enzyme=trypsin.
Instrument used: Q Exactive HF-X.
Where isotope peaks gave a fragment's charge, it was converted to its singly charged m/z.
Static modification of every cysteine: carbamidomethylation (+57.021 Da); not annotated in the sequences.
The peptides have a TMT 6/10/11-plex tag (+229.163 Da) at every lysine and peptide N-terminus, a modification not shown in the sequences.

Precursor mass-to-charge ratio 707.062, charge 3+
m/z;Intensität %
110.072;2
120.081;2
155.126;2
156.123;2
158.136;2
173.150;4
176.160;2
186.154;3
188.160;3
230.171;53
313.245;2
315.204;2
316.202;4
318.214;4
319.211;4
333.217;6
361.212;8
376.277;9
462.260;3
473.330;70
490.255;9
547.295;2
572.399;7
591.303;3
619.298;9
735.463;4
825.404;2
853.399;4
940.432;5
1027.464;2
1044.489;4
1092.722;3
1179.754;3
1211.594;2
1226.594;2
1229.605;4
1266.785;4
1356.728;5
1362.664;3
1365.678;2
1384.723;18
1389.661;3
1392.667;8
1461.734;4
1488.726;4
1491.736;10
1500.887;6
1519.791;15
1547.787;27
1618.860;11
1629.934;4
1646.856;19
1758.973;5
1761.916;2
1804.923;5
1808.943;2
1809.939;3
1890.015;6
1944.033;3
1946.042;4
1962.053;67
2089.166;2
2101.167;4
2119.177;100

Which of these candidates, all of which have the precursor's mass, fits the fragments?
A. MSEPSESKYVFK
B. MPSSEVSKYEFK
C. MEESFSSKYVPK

Candidate C.

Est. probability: 0.99
Matched peaks:
120.081	imm(F)
230.171	cleaved tag
333.217	a1
361.212	b1
376.277	y1
462.260	a2
473.330	y2
490.255	b2
572.399	y3
591.303	a3
619.298	b3
735.463	y4
825.404	a5
853.399	b5
940.432	b6
1027.464	b7
1092.722	y5
1179.754	y6
1266.785	y7
1356.728	a8
1384.723	b8
1500.887	y9
1519.791	a9
1547.787	b9
1618.860	a10
1629.934	y10
1646.856	b10
1758.973	y11
2119.177	parent